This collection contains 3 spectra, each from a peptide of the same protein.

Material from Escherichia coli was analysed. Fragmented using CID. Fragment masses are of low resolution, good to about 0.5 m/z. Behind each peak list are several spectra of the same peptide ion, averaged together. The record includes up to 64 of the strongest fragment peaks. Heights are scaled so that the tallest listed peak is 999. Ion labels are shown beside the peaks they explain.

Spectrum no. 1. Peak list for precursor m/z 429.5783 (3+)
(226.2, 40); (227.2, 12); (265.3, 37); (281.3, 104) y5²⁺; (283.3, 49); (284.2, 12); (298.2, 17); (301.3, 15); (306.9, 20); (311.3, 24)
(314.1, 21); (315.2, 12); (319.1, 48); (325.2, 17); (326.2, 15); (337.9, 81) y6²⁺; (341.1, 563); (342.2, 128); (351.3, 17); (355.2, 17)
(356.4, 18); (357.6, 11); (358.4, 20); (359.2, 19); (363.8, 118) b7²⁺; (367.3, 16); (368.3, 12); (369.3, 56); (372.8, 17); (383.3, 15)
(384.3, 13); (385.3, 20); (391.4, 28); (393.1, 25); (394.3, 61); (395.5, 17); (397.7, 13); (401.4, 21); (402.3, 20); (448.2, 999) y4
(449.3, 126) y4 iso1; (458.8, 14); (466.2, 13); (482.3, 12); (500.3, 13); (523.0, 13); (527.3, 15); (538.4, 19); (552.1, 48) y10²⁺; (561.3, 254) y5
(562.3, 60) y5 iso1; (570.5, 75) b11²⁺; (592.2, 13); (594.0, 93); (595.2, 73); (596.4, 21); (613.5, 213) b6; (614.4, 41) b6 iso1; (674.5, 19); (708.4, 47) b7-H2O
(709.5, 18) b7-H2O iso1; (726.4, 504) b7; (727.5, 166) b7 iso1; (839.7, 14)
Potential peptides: {"IALESVLLGDKE": 0.98}

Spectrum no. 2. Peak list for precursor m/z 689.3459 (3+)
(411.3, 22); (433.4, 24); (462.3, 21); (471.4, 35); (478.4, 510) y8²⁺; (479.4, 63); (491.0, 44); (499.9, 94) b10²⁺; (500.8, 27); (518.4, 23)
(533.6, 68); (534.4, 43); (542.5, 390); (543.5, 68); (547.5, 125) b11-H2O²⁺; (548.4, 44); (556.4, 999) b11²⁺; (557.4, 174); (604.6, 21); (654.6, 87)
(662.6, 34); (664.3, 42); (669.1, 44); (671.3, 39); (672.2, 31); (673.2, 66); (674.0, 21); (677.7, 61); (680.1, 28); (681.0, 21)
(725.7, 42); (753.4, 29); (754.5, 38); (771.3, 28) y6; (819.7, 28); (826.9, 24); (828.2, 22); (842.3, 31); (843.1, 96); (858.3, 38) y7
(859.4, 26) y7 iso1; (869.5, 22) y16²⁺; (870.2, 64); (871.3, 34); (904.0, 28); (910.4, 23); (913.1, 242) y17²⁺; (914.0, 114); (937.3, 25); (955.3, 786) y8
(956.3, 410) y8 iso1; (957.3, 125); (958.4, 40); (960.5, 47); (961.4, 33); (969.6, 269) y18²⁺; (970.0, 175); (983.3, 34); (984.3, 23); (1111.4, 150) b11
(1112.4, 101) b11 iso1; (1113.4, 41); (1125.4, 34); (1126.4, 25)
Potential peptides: {"KISVMGHGMGIPSC(cam)SIYTK": 0.99}

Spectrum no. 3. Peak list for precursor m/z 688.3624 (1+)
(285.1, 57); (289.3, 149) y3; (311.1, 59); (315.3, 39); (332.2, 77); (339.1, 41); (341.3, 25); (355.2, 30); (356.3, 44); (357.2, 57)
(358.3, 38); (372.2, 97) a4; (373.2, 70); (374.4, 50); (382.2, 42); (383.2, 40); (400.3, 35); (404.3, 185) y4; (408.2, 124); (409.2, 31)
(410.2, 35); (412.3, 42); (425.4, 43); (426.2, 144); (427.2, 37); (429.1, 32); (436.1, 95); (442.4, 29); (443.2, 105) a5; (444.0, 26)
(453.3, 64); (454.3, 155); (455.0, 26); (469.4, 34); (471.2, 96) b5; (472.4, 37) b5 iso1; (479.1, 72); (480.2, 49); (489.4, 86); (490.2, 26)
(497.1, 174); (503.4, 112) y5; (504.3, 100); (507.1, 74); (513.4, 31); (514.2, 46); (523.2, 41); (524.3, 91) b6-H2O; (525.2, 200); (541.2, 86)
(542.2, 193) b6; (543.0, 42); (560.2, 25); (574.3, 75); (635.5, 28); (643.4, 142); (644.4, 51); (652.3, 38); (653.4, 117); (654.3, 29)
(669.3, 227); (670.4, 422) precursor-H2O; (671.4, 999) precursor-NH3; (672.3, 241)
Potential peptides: {"NAVDAAK": 0.99}

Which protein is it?
Purine nucleoside phosphorylase DeoD-type (deoD, P0ABP8).

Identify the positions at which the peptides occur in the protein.
KISVMGHGMGIPSCSIYTK (57-75), NAVDAAK (137-143), IALESVLLGDKE (228-239).

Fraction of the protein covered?
Covered residues: 38/239 (16%).